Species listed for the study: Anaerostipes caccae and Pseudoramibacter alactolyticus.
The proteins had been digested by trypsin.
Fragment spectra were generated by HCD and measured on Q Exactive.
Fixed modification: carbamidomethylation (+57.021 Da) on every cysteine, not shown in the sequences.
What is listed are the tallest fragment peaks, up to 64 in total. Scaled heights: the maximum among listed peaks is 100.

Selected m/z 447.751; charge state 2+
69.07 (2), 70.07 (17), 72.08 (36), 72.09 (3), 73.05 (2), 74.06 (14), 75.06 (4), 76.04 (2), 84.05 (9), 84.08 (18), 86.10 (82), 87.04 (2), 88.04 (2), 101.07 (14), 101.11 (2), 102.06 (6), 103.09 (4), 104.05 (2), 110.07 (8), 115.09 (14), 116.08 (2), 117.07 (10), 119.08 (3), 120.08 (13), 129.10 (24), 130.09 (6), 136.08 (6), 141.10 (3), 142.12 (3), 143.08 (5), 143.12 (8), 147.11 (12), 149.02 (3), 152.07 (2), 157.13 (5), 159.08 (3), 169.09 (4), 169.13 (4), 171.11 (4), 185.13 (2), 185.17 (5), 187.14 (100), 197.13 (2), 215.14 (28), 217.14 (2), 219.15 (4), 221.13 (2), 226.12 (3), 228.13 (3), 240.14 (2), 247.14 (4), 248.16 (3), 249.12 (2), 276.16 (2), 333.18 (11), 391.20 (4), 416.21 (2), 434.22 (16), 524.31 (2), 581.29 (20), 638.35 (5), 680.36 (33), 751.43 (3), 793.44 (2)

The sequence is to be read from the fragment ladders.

At charge 2+, a precursor m/z of 447.751 gives a neutral mass of 893.487 Da.

y series, reading in from the C-terminus, initial value water plus a proton (19.018):
y1 147.11: +128.09 = K
y2 276.16: +129.05 = E
y3 333.18: +57.02 = G
y4 434.22: +101.04 = T
y5 581.29: +147.07 = F
y6 680.36: +99.07 = V
y7 793.44: +113.08 = L/I
Going from the last y ion to the whole peptide (MH+): 101.05 = T

The assignment is TLVFTGEK, and calculation gives its mass as 893.486 Da. The masses do not tell L from I, so that choice is not read from the ladders.

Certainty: confident, 99%
Fragment matches: imm(V) (72.08), a1 (74.06), imm(E-H2O) (84.05), imm(K-NH3) (84.08), imm(L/I) (86.10), imm(K) (101.11), imm(E) (102.06), imm(F) (120.08), y1-H2O (129.10), y1-NH3 (130.09), y1 (147.11), int TG (159.08), a2 (187.14), b2-H2O (197.13), b2 (215.14), int VF-CO (219.15), int FT-CO (221.13), int VF (247.14), int FT (249.12), y2 (276.16), y3 (333.18), y4-H2O (416.21), y4 (434.22), y5 (581.29), y6 (680.36), y7 (793.44)